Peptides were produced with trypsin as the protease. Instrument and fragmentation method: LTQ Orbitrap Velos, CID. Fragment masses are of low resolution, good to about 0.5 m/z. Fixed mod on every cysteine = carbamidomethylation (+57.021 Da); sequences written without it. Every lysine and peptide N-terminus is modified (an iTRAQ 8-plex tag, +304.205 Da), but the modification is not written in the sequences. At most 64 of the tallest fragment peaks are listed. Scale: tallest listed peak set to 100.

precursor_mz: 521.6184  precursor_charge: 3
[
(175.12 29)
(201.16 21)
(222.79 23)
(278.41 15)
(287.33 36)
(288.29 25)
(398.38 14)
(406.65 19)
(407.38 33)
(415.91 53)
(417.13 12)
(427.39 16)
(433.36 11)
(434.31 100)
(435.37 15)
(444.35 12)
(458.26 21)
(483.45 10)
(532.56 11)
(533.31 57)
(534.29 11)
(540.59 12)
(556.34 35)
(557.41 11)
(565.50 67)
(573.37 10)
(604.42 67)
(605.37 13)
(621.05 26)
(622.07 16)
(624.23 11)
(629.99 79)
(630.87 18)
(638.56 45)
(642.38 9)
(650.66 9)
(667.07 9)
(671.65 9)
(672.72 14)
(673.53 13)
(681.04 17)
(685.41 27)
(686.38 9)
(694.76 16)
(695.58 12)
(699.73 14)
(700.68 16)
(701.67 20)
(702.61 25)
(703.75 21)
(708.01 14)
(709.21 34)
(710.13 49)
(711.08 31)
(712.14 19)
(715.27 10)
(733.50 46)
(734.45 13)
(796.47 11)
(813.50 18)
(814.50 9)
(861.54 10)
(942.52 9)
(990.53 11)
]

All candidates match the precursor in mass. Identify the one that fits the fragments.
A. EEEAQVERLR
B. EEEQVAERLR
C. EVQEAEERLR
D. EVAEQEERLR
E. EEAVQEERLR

D, EVAEQEERLR. Matched fragment ions of the b and y series: 12 for A, 11 for B, 14 for C, 17 for D and 15 for E.

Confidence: 99%
Marked peaks: 175.12 -> y1 | 222.79 -> y3++ | 287.33 -> y4++ | 288.29 -> y2 | 415.91 -> y6++ | 434.31 -> b1 | 435.37 -> b1 13C | 444.35 -> y3 | 533.31 -> b2 | 534.29 -> b2 13C | 556.34 -> y4-NH3 or y9-H2O++ | 565.50 -> y9++ | 573.37 -> y4 | 604.42 -> b3 | 605.37 -> b3 13C | 638.56 -> b8++ | 733.50 -> b4 | 734.45 -> b4 13C | 813.50 -> y6-NH3 | 814.50 -> y6-NH3 13C | 861.54 -> b5 | 942.52 -> y7-NH3 | 990.53 -> b6